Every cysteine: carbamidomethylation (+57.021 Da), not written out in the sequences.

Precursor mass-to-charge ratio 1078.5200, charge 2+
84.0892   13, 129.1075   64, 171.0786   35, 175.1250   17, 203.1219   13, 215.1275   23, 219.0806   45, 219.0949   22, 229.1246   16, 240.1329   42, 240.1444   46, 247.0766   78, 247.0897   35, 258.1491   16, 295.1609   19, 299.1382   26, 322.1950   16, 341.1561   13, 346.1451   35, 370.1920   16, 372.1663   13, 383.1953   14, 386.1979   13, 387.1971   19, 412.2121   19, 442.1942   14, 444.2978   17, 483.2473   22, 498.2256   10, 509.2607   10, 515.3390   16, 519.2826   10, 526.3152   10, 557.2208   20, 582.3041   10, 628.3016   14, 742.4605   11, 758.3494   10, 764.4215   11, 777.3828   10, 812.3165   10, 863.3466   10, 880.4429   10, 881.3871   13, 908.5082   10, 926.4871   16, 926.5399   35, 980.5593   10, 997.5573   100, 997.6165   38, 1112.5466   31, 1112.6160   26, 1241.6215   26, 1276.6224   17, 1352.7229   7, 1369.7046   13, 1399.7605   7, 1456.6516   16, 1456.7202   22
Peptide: DMVEKPSQEDAPSNLAVIGR
Certainty: 0.99
Other contenders: none close
Theoretical neutral mass: 2155.0579 Da
Mass error: -15.1 ppm
Intensity explained: 42%
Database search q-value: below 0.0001
Measured neutral mass: 2155.025 Da
Peak annotations: 175.1250 y1+; 444.2978 y4+; 515.3390 y5+; 742.4605 y7+; 926.5399 y9+; 997.5573 y10+; 1112.6160 y11+; 1241.6215 y12+; 1369.7046 y13+; 1456.7202 y14+; 777.3828 y15++; 247.0766 b2+; 346.1451 b3+; 908.5082 y9-H2O+; 980.5593 y10-NH3+; 1352.7229 y13-NH3+; 219.0806 a2+; 299.1382 internal PSN; 442.1942 internal PSQE; 557.2208 internal PSQED

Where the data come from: Sample conditions: organism: Helicobacter pylori. Proteolytic enzyme: trypsin.